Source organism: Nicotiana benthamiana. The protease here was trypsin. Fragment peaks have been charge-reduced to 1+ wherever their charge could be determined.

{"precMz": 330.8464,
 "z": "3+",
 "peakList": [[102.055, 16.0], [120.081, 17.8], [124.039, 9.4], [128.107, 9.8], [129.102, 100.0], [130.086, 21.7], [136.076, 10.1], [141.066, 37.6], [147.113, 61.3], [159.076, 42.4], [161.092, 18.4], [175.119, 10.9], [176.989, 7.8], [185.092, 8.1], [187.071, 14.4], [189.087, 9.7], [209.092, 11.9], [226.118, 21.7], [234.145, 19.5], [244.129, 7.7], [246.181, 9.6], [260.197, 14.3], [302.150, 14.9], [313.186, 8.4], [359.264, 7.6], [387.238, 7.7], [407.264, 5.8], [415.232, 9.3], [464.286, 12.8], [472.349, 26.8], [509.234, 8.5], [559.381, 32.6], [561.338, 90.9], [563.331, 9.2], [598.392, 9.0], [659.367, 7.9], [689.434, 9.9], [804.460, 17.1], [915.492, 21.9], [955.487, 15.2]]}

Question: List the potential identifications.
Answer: GEDKPGFLK (99%)

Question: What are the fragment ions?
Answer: E immonium at 102.055 | F immonium at 120.081 | y1-18 at 129.102 | y1-17 at 130.086 | y1 at 147.113 | a2 at 159.076 | b2 at 187.071 | internal DK at 244.129 | y2 at 260.197 | internal PGF at 302.150 | y3 at 407.264 | internal PGFL at 415.232 | y4 at 464.286 | b5-18 at 509.234 | y5 at 561.338 | y6 at 689.434 | y7 at 804.460 | y8-18 at 915.492

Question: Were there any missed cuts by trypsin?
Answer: Zero missed sites.

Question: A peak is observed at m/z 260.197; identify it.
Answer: The peak at m/z 260.197 belongs to y2, i.e. the last 2 residues (LK), charge 1+.

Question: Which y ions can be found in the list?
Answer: y1, y2, y3, y4, y5, y6 and y7.